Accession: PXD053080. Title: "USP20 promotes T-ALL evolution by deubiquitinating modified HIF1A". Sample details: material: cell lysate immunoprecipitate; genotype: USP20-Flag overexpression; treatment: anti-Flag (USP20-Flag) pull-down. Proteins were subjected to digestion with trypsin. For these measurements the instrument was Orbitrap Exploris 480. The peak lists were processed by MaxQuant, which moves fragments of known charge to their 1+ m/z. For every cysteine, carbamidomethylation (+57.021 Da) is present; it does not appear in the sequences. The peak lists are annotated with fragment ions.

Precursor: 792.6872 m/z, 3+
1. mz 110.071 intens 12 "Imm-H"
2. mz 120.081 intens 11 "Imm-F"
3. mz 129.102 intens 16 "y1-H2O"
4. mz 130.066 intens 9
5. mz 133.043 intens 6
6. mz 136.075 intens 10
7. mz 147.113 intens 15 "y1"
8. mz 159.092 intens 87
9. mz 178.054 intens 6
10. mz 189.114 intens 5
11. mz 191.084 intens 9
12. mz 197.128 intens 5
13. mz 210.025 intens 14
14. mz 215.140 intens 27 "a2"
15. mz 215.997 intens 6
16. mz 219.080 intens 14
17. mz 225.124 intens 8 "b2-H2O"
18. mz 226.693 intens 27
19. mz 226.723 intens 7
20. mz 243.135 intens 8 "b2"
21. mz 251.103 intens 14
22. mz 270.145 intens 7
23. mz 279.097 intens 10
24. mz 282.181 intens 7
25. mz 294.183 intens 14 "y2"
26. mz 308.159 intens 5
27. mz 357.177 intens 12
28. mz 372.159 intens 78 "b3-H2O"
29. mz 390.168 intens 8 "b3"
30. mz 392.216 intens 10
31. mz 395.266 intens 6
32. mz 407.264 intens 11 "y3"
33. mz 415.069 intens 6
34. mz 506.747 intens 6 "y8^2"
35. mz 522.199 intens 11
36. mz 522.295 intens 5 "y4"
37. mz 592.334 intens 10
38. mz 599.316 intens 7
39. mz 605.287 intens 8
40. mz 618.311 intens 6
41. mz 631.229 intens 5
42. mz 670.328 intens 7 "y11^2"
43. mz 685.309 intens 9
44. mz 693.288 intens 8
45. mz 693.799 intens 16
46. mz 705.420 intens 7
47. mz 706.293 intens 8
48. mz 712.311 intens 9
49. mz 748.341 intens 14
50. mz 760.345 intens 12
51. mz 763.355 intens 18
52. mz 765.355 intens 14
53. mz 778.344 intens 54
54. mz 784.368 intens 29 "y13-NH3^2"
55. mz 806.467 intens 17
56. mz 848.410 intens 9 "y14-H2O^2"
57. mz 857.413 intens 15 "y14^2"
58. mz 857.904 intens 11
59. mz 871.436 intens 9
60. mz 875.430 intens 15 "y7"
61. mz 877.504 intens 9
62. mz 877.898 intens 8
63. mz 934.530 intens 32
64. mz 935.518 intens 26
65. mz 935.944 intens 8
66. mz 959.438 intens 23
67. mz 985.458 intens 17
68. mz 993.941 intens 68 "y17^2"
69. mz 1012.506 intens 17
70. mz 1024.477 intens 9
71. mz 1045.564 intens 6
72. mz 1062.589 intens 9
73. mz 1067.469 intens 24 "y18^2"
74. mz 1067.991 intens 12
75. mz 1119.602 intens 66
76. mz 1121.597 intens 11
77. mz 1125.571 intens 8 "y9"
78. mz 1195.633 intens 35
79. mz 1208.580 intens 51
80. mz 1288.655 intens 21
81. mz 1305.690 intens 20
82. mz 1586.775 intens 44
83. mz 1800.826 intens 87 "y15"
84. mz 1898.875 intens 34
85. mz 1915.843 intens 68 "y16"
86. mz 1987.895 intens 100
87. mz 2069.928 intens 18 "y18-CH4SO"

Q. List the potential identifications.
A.
  ELM[Oxidation]ADSENMDVLHESHDIFK (firm)

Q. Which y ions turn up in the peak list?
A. y1, y2, y3, y4, y7, y8, y9, y11, y14, y15, y16, y17 and y18.

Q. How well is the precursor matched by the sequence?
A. Error -0.5 ppm vs. calculated m/z 792.6876.

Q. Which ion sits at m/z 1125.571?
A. The ion y9 gives the peak at m/z 1125.571; it corresponds to the last 9 residues (LHESHDIFK), charge 1+.

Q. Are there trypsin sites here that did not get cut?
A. No missed cleavages.